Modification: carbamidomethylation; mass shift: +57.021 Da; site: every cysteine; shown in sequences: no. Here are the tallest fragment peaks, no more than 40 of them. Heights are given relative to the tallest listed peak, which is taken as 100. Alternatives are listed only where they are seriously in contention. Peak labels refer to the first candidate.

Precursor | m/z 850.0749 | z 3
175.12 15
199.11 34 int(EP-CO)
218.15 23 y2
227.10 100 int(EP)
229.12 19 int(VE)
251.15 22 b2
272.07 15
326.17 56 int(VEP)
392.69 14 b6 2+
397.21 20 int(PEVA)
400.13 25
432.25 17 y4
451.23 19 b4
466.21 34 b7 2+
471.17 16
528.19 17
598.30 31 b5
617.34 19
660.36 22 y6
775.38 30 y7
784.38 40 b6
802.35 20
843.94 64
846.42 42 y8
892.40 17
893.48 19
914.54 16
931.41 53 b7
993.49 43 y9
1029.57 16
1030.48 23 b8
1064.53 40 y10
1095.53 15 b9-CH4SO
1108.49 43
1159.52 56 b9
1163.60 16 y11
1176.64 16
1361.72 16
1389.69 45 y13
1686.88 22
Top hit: HLAEFWM(ox)VEPEVAFADLDDVAK (confident, 99%)
Calculated monoisotopic mass: 2547.1992 Da
Mass error: +1.4 ppm
Cleavages seen: 15 of 21
Taxon: Aliivibrio salmonicida
Measured neutral mass: 2547.203 Da

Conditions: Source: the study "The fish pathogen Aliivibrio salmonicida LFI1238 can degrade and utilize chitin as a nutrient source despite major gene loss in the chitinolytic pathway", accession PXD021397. Source species: Aliivibrio salmonicida LFI1238. Cultures in minimal medium with 1% beta-chitin harvested at mid-exponential phase; supernatant, pellet and chitin-bound fractions; BugBuster lysis, TCA precipitation, short SDS-gel cleanup, in-gel trypsin digestion, C18 ZipTip; label-free LC-MS/MS on Q Exactive. Sample conditions: strain: LFI1238; medium: minimal medium with 1% beta-chitin as sole carbon source; time: mid-exponential phase. Digested with trypsin. The spectra come from Q Exactive, and fragmentation was by HCD.